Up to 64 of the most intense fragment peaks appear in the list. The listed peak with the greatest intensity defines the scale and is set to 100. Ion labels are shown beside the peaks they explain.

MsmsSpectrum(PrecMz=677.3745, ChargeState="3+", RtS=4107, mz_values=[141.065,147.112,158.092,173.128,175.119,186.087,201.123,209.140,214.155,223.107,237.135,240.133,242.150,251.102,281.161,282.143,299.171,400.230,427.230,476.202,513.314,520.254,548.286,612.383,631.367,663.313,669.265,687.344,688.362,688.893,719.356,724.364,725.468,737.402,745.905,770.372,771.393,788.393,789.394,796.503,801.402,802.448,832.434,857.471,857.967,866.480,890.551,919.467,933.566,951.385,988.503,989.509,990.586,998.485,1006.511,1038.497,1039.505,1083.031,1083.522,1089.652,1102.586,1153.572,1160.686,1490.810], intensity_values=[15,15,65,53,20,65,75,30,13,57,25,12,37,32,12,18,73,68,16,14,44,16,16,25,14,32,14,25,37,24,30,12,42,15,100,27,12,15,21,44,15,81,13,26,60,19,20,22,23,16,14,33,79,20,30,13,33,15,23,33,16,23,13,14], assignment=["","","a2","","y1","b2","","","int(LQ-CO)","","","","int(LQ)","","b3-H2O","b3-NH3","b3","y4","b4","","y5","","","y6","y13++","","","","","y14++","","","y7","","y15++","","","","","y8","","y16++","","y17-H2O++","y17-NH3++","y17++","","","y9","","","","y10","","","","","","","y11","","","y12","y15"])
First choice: NALQINN[Deamidated]TAVGHALVLPAGR
Conf.: moderate
Other candidates: NALQIN[Deamidated]NTAVGHALVLPAGR - very weak
The doubt is over which residue is modified.
From protein: Collagen alpha-3(VI) chain (COL6A3, P12111)
Position in protein: 2553-2572
Neutral mass: 2029.102 Da

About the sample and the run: Organism of origin: Homo sapiens. Sample conditions: material: lung tissue; clinical group: lung adenocarcinoma tumor; method: nanoLC-MS/MS, Q Exactive Plus, data-dependent, label-free. Method used for fragmentation: HCD.